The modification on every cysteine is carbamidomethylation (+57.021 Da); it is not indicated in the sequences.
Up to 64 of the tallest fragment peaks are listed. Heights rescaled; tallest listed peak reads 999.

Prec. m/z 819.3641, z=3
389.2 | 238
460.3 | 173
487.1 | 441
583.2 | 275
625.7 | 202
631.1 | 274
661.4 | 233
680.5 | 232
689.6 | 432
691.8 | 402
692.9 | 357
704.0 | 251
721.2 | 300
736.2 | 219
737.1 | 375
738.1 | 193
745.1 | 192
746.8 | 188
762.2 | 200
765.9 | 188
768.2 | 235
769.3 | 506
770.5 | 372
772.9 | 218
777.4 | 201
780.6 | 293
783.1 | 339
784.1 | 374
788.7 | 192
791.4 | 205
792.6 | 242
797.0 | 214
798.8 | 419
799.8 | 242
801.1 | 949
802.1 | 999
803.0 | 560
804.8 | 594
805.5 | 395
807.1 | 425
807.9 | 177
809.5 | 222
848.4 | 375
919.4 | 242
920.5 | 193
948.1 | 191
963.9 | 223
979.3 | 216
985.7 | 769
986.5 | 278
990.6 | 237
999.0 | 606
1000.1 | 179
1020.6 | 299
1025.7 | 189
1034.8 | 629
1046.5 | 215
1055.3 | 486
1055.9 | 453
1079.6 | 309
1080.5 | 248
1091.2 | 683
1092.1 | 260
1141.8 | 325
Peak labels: 389.2 is y3; 460.3 is y4; 791.4 is y7; 848.4 is y8; 919.4 is y9; 1079.6 is y10; 625.7 is y12²⁺; 1046.5 is y19²⁺; 689.6 is b12²⁺; 769.3 is b13²⁺; 804.8 is b14²⁺; 999.0 is b18²⁺; 1034.8 is b19²⁺; 1091.2 is b20²⁺; 1141.8 is b21²⁺; 1080.5 is y10 M+1
ID: GFCHLYDGQEAVCAGMEAAITR
Posterior probability: 90%
Elemental formula: C103H158N30O34S3; Precursor mass error: -0.6 ppm; Cleavages seen: 10 of 21

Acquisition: Protease for the digest: trypsin. The spectra were recorded with CID fragmentation. Low-resolution MS/MS; allow 0.5 m/z on fragment masses.